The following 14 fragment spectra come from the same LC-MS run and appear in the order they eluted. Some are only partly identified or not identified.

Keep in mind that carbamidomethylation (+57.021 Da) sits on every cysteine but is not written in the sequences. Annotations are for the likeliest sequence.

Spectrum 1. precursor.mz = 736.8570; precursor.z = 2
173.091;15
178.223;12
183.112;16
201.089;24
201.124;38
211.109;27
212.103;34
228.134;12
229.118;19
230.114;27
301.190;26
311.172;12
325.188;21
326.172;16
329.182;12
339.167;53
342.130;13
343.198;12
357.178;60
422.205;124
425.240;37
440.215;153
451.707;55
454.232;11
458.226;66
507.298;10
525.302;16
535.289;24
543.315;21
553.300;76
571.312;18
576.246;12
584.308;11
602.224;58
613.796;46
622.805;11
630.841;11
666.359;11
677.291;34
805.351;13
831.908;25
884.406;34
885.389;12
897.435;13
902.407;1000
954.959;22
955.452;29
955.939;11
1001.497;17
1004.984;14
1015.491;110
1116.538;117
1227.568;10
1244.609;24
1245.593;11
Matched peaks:
mz,ion
301.190,y3
576.246,y5
677.291,y6
805.351,y7
902.407,y8
451.707,y8 2+
1015.491,y9
1116.538,y10
1244.609,y11
622.805,y11 2+
229.118,b2
357.178,b3
458.226,b4
571.312,b5
884.406,y8-H2O
885.389,y8-NH3
1227.568,y11-NH3
613.796,y11-H2O 2+
211.109,b2-H2O
339.167,b3-H2O
440.215,b4-H2O
553.300,b5-H2O
201.124,a2
329.182,a3
543.315,a5
212.103,internal QT-H2O
228.134,internal VQ
230.114,internal QT
325.188,internal QTL-H2O
343.198,internal QTL
602.224,internal PQTCD
Peptide: EVQTLPQTCDGPK
Certainty: very high, 99%
Alternatives: none
Monoisotopic mass: 1471.6977 Da | Error: +1.2 ppm | Bonds covered: 8 of 12 | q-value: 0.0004 | Termini: one end was not made by the enzyme

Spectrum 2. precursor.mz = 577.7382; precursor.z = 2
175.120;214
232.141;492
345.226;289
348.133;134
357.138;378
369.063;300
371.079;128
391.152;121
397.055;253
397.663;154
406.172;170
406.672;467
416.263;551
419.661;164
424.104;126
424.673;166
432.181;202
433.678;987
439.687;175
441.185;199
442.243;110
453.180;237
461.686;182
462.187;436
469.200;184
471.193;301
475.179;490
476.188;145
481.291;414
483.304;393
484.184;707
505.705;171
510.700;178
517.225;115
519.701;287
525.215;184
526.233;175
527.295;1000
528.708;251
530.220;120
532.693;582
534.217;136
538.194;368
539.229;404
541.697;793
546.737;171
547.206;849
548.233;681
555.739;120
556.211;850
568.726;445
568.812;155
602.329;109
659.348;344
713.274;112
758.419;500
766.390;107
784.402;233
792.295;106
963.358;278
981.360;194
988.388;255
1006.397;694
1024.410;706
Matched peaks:
mz,ion
175.120,y1
232.141,y2
345.226,y3
416.263,y4
602.329,y6
659.348,y7
758.419,y8
397.055,b3
527.295,y5-H2O
461.686,y9-H2O 2+
369.063,a3
Peptide: VDEVGGEALGR, carrying an iron(III) ion in place of three protons (+52.911 Da) at an undetermined site
Certainty: high, 90%
Alternatives: none

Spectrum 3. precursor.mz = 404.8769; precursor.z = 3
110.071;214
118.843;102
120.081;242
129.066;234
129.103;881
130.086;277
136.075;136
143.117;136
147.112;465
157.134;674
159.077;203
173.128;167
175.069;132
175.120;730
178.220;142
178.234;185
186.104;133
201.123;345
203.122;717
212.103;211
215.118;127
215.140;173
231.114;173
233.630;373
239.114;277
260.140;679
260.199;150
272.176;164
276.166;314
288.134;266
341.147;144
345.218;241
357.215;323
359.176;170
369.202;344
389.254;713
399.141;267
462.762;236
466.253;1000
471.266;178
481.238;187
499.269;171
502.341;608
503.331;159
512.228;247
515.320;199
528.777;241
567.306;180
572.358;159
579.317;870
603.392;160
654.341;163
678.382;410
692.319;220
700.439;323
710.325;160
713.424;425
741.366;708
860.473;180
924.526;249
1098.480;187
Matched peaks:
mz,ion
175.120,y1
369.202,y3
466.253,y4
233.630,y4 2+
567.306,y5
654.341,y6
741.366,y7
288.134,b2
359.176,b3
260.140,a2
110.071,immonium H
Peptide: TWAISSTPGHR
Certainty: very high, 99%
Alternatives: none
Monoisotopic mass: 1211.6047 Da | Error: +3.4 ppm | Bonds covered: 8 of 10 | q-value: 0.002 | Termini: one end was not made by the enzyme

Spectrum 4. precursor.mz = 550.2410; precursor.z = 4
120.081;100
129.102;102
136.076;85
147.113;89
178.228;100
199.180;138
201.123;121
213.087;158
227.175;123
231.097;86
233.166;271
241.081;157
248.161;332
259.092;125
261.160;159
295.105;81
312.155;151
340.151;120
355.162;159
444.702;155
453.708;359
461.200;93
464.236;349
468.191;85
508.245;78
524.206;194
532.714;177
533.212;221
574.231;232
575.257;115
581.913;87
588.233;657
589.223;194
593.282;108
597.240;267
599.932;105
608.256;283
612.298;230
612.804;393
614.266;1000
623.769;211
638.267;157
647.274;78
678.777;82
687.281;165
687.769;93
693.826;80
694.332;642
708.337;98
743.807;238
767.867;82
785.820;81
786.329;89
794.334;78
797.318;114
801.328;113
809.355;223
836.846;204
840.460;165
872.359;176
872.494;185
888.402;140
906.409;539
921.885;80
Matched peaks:
mz,ion
147.113,y1
248.161,y2
464.236,y4
593.282,y5
694.332,y6
809.355,y7
906.409,y8
453.708,y8 2+
687.281,y12 2+
743.807,y13 2+
801.328,y14 2+
836.846,y15 2+
872.359,y16 2+
259.092,b2
129.102,y1-H2O
575.257,y5-H2O
888.402,y8-H2O
444.702,y8-H2O 2+
678.777,y12-NH3 2+
241.081,b2-H2O
340.151,b3-H2O
508.245,b5-H2O
231.097,a2
312.155,internal VPD
355.162,internal PAAD
Peptide: EEVPAADLSDQVPDTESETK, carrying a potassium ion in place of a proton (+37.956 Da) at an undetermined site
Certainty: high, 90%
Alternatives: none

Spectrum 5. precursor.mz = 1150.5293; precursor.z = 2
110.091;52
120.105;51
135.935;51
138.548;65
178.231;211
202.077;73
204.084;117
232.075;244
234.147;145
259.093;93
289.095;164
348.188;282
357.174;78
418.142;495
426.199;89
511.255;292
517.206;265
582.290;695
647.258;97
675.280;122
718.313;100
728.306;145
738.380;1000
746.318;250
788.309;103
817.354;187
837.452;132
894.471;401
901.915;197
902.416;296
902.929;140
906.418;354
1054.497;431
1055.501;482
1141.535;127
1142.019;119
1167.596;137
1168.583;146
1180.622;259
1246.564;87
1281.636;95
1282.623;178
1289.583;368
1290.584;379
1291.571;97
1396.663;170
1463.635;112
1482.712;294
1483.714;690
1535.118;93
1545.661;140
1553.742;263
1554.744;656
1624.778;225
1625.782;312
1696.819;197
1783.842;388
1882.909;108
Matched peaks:
mz,ion
234.147,y2
348.188,y3
511.255,y4
582.290,y5
738.380,y7
837.452,y8
894.471,y9
1054.497,y10
1167.596,y11
1282.623,y12
1396.663,y13
1483.714,y14
1554.744,y15
1625.782,y16
1696.819,y17
1783.842,y18
1882.909,y19
232.075,b2
289.095,b3
418.142,b4
517.206,b5
675.280,b7
746.318,b8
817.354,b9
1246.564,b13
728.306,b8-H2O
1545.661,b16-NH3
204.084,a2
1141.535,precursor-H2O 2+
1142.019,precursor-NH3 2+
1055.501,y10 isotope
Peptide: CAGEVSAAASNN[Deamidated]ICGVGVAYNSK
Certainty: low, 45%
Alternatives: CAGEVSAAASN[Deamidated]NICGVGVAYNSK - low, 40%

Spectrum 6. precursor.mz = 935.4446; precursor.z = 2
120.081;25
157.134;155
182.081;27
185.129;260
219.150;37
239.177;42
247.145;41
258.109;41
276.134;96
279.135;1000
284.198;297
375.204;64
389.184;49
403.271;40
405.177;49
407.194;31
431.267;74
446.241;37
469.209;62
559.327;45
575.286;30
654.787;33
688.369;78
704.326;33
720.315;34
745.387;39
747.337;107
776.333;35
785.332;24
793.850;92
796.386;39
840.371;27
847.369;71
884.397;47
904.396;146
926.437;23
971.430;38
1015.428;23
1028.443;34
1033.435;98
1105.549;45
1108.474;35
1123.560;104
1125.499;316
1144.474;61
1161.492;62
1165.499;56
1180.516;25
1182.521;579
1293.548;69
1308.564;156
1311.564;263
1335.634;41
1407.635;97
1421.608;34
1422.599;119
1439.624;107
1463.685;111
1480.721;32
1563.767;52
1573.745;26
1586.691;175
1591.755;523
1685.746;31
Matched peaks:
mz,ion
182.081,y1
279.135,y2
407.194,y3
747.337,y6
884.397,y7
971.430,y8
1028.443,y9
1125.499,y10
1182.521,y11
1311.564,y12
1439.624,y13
720.315,y13 2+
1586.691,y14
793.850,y14 2+
185.129,b2
284.198,b3
431.267,b4
559.327,b5
688.369,b6
745.387,b7
1123.560,b11
1335.634,b13
1463.685,b14
1591.755,b15
796.386,b15 2+
389.184,y3-H2O
1108.474,y10-NH3
1165.499,y11-NH3
1293.548,y12-H2O
1421.608,y13-H2O
1422.599,y13-NH3
785.332,y14-NH3 2+
1105.549,b11-H2O
1573.745,b15-H2O
157.134,a2
403.271,a4
1563.767,a15
926.437,precursor-H2O 2+
219.150,internal VF-CO
247.145,internal VF
258.109,internal QE
276.134,internal FQ
375.204,internal VFQ
405.177,internal FQE
469.209,internal PDQQ
120.081,immonium F
Peptide: AIVFQEGPGSHPDQQPY
Certainty: very high, 99%
Alternatives: none
Monoisotopic mass: 1868.8693 Da | Error: +2.8 ppm | Bonds covered: 14 of 16 | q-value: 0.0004 | Termini: one end was not made by the enzyme

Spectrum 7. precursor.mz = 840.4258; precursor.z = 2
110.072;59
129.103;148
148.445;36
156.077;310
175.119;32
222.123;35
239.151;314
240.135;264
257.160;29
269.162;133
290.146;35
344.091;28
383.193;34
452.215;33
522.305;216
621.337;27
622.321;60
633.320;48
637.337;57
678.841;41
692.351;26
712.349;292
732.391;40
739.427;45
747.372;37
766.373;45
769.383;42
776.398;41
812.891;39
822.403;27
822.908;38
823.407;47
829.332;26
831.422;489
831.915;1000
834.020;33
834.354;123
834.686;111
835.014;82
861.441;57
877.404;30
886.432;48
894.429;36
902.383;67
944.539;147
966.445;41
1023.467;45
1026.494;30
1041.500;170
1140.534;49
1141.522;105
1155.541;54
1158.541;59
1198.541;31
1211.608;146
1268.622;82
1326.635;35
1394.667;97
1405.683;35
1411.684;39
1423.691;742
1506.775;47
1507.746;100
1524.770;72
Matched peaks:
mz,ion
156.077,y1
269.162,y2
522.305,y5
637.337,y6
766.373,y7
894.429,y8
1041.500,y9
1211.608,y11
1326.635,y12
1423.691,y13
712.349,y13 2+
776.398,y14 2+
257.160,b2
1158.541,b10
1411.684,b13
1524.770,b14
877.404,y8-NH3
1405.683,y13-H2O
239.151,b2-H2O
240.135,b2-NH3
452.215,b4-NH3
621.337,b6-H2O
622.321,b6-NH3
769.383,b7-NH3
1026.494,b9-NH3
1140.534,b10-H2O
1141.522,b10-NH3
1198.541,b11-NH3
1394.667,b13-NH3
1506.775,b14-H2O
1507.746,b14-NH3
831.422,precursor-H2O 2+
831.915,precursor-NH3 2+
383.193,internal PDGI
110.072,immonium H
Peptide: QKPDGIFQEDGPVIH
Certainty: very high, 99%
Alternatives: none
Monoisotopic mass: 1678.8315 Da | Error: +3.3 ppm | Bonds covered: 11 of 14 | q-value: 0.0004 | Termini: one end was not made by the enzyme

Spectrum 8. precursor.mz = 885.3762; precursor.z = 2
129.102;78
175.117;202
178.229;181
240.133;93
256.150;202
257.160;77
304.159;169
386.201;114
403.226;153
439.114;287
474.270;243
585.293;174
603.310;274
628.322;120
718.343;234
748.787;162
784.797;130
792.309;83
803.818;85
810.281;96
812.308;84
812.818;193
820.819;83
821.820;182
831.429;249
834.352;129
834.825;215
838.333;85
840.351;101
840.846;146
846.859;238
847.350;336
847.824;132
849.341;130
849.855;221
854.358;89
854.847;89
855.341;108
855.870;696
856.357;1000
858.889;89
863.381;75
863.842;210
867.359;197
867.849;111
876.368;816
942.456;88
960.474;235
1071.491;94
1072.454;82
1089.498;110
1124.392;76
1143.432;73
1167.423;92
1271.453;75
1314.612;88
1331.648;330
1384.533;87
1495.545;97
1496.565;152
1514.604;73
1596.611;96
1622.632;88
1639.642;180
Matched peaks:
mz,ion
175.117,y1
304.159,y2
403.226,y3
474.270,y4
603.310,y5
718.343,y6
831.429,y7
960.474,y8
1089.498,y9
1271.453,y10
1384.533,y11
257.160,b2
386.201,b3
810.281,b6
1167.423,b9
585.293,y5-H2O
942.456,y8-H2O
1071.491,y9-H2O
1072.454,y9-NH3
1495.545,y12-H2O
1496.565,y12-NH3
748.787,y12-NH3 2+
812.308,y13-H2O 2+
812.818,y13-NH3 2+
240.133,b2-NH3
876.368,precursor-H2O 2+
Peptide: KQELEEELDEAVER plus an iron(III) ion in place of three protons (+52.911 Da), site not determined
Certainty: high, 90%
Alternatives: none

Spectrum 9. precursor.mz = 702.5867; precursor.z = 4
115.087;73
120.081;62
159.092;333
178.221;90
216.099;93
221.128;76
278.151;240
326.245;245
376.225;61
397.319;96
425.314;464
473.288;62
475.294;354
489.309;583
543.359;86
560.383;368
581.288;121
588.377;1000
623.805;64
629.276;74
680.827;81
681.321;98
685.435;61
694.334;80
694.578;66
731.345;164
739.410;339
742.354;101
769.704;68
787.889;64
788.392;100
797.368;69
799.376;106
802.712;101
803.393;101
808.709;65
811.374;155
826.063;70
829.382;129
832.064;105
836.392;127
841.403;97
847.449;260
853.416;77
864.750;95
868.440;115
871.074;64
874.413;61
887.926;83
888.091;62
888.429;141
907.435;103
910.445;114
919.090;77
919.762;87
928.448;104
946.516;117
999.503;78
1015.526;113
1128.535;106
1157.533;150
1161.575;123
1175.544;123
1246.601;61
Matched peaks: -
Peptide: APATPDGTPSLEASN[Deamidated]PAPATQCQLGEPK with an M+1 precursor
Certainty: very low, 15%
Alternatives: APATPDGTPSLEASNPAPATQCQ[Deamidated]LGEPK with an M+1 precursor - very low, 5%; APATPDGTPSLEASNPAPATQ[Deamidated]CQLGEPK with an M+1 precursor - very low, 5%; anything else - moderate, 75%

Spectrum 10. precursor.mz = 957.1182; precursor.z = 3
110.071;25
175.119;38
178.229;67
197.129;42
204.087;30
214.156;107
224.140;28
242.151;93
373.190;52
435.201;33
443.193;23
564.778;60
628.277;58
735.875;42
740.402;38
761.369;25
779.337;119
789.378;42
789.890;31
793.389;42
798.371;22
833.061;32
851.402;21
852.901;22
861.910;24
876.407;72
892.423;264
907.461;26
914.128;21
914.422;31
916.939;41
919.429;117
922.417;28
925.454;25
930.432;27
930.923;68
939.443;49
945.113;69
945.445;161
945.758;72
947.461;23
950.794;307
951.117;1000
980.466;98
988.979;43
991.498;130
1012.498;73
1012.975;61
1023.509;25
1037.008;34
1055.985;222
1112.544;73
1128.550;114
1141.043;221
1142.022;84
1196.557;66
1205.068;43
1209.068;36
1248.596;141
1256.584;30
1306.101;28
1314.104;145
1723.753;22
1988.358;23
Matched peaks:
mz,ion
175.119,y1
435.201,y3
779.337,y6
892.423,y7
991.498,y8
1128.550,y9
564.778,y9 2+
735.875,y12 2+
793.389,y13 2+
919.429,y15 2+
1055.985,y17 2+
1112.544,y18 2+
1141.043,y19 2+
1205.068,y20 2+
1248.596,y21 2+
1314.104,y22 2+
876.407,y22 3+
242.151,b2
373.190,b3
939.443,b16 2+
988.979,b17 2+
1196.557,y20-NH3 2+
224.140,b2-H2O
443.193,b4-NH3
628.277,b6-NH3
798.371,b14-NH3 2+
861.910,b15-H2O 2+
930.432,b16-H2O 2+
930.923,b16-NH3 2+
980.466,b17-NH3 2+
1037.008,b18-NH3 2+
1209.068,b21-NH3 2+
214.156,a2
950.794,precursor-H2O 3+
951.117,precursor-NH3 3+
110.071,immonium H
Peptide: QLMSQGLSWHDDLTQHVISQEMER with an M+1 precursor
Certainty: very high, 99%
Alternatives: none
Monoisotopic mass: 2867.3331 Da | Bonds covered: 15 of 23 | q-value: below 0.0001

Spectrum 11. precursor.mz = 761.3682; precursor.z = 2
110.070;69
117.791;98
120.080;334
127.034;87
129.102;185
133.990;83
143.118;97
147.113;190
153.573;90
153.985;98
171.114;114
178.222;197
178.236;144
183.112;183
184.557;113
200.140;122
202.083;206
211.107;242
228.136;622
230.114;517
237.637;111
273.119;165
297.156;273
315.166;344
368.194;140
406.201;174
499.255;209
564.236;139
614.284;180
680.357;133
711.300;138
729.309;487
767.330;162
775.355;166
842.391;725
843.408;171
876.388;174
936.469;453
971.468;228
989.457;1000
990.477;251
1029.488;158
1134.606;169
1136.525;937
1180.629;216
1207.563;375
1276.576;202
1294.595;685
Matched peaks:
mz,ion
499.255,y4
614.284,y5
729.309,y6
842.391,y7
989.457,y8
1136.525,y9
1207.563,y10
1294.595,y11
228.136,b2
315.166,b3
711.300,y6-H2O
1276.576,y11-H2O
211.107,b2-NH3
297.156,b3-H2O
368.194,b4-H2O
200.140,a2
202.083,internal NS
273.119,internal NSA
110.070,immonium H
120.080,immonium F
Peptide: INSAFFLDDHTLE
Certainty: very high, 99%
Alternatives: none
Monoisotopic mass: 1520.7147 Da | Error: +4.7 ppm | Bonds covered: 8 of 12 | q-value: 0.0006 | Termini: one end was not made by the enzyme

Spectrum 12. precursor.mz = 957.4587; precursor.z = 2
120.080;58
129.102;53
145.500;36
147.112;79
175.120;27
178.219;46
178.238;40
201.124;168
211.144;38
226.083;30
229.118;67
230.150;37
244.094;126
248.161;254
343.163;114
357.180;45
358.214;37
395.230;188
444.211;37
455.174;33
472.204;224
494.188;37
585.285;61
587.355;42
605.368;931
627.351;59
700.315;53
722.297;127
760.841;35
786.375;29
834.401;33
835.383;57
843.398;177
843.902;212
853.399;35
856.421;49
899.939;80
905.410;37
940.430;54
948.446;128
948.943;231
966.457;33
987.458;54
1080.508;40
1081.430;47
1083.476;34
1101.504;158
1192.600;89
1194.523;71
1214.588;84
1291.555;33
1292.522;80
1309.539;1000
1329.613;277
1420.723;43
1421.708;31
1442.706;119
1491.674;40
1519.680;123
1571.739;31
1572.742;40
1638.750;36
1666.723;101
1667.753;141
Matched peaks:
mz,ion
147.112,y1
248.161,y2
395.230,y3
605.368,y5
856.421,y7
987.458,y8
1101.504,y9
1214.588,y10
1329.613,y11
1442.706,y12
1571.739,y13
786.375,y13 2+
843.398,y14 2+
899.939,y15 2+
229.118,b2
343.163,b3
472.204,b4
585.285,b5
700.315,b6
1309.539,b11
1519.680,b13
1666.723,b14
129.102,y1-H2O
230.150,y2-H2O
587.355,y5-H2O
1667.753,y14-H2O
834.401,y14-H2O 2+
455.174,b4-NH3
1292.522,b11-NH3
201.124,a2
444.211,a4
1491.674,a13
1638.750,a14
948.446,precursor-H2O 2+
948.943,precursor-NH3 2+
211.144,internal PL
226.083,internal NE-H2O
244.094,internal NE
357.180,internal INE
358.214,internal PLF
120.080,immonium F
843.902,y14 2+ isotope
1572.742,y13 isotope
Peptide: DINEIDINMNDPLFTK and a sodium ion in place of a proton (+21.982 Da), position not fixed by the fragments
Certainty: high, 90%
Alternatives: none

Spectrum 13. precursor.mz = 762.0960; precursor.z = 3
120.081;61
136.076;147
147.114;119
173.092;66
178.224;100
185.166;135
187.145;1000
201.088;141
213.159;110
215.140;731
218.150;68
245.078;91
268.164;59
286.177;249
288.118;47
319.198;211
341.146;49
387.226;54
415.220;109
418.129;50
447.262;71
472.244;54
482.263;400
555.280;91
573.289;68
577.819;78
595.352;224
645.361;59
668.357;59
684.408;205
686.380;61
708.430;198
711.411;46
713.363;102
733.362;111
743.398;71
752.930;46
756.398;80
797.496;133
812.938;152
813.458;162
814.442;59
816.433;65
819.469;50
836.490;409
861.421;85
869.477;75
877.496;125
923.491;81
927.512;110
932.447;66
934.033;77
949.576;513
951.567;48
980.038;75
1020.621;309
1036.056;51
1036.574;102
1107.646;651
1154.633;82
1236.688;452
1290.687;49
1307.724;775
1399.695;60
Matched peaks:
mz,ion
147.114,y1
816.433,y7
1154.633,y10
577.819,y10 2+
756.398,y13 2+
812.938,y14 2+
869.477,y15 2+
1036.056,y18 2+
213.159,b2
185.166,a2
136.076,immonium Y
Peptide: LVLGYILLEDPQLHAQAYVK with an M+1 precursor
Certainty: low, 60%
Alternatives: anything else - low, 40%

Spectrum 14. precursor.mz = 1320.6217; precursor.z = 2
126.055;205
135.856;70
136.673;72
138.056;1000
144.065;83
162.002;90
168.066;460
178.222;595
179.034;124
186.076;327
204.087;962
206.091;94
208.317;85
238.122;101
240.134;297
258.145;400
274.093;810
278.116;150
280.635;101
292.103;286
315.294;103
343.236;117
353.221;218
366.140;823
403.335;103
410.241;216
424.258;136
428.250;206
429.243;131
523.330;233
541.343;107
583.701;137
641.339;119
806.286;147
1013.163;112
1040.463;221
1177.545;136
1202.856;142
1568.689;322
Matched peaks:
mz,ion
1040.463,y9
1177.545,y10
1568.689,y13
258.145,b3
428.250,b5
541.343,b6
240.134,b3-H2O
353.221,b4-H2O
410.241,b5-H2O
523.330,b6-H2O
Peptide: GVTIGIMDDGIDYLHPDLAYNYNA
Certainty: high, 90%
Alternatives: none
Monoisotopic mass: 2639.2214 Da | Error: +2.8 ppm | Bonds covered: 6 of 23 | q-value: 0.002 | Termini: one end was not made by the enzyme

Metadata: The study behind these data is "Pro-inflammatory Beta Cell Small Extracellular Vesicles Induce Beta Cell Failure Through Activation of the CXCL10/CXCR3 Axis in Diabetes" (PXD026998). Sample species: Mus musculus. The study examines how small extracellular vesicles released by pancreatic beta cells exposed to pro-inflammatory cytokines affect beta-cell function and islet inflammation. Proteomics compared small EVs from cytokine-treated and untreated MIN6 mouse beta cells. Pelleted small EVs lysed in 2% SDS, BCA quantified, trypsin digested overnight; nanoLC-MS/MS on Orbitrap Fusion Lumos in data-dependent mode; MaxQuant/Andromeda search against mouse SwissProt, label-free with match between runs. The sample: strain: MIN6; material: small extracellular vesicles from beta cells. The peptides result from digestion with trypsin. The fragmentation method was HCD, and the measurements were made on Orbitrap Fusion Lumos.